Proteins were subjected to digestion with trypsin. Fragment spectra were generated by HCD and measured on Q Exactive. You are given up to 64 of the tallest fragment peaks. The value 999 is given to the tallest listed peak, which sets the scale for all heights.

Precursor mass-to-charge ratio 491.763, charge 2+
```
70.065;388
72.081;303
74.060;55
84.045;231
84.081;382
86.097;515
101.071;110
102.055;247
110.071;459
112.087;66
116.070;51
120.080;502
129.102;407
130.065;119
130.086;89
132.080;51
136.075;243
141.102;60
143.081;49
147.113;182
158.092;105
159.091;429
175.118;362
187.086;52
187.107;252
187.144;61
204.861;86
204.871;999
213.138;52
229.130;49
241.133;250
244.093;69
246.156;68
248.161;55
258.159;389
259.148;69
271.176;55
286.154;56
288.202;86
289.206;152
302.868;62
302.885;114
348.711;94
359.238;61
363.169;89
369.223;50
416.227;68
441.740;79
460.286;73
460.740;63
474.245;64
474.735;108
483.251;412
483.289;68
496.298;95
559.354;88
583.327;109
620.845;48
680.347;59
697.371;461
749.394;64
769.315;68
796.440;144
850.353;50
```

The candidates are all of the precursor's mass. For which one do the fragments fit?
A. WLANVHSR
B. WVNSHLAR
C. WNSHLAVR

Candidate B, WVNSHLAR.

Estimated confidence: 99%
Explained peaks:
| m/z | ion |
|---|---|
| 72.081 | V immonium |
| 86.097 | L/I immonium |
| 110.071 | H immonium |
| 112.087 | R-NH3 immonium |
| 158.092 | y1-NH3 |
| 159.091 | W immonium |
| 175.118 | y1 |
| 229.130 | y2-NH3 |
| 246.156 | y2 |
| 258.159 | a2 |
| 286.154 | b2 |
| 359.238 | y3 |
| 483.251 | prec-NH3^2+ |
| 496.298 | y4 |
| 583.327 | y5 |
| 680.347 | y6-NH3 |
| 697.371 | y6 |
| 796.440 | y7 |